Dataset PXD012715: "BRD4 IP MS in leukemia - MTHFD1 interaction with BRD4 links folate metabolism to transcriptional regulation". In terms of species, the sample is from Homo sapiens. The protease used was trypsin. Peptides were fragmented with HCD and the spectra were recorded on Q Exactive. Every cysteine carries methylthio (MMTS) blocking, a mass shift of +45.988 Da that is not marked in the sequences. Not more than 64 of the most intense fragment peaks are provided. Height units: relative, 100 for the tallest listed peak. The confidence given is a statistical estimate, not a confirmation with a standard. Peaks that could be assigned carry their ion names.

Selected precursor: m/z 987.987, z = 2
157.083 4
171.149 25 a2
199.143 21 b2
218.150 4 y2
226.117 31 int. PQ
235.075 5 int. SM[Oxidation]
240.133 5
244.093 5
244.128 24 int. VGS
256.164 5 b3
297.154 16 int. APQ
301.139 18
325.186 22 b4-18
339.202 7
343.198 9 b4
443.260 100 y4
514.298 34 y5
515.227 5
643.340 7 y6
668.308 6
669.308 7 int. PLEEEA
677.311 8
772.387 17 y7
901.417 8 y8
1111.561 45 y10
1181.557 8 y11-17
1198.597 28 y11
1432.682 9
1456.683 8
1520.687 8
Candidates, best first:
1. VVGSLSSM[Oxidation]SPLEEEAPQAK - 99%
Explained intensity: 83%
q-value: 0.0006
Source protein: Symplekin (SYMPK, Q92797)
Taxon: Homo sapiens
Precursor neutral mass: 1973.959 Da
Order not shown by the fragments: L5-M8, P10-L11, P16-Q17, A18-K19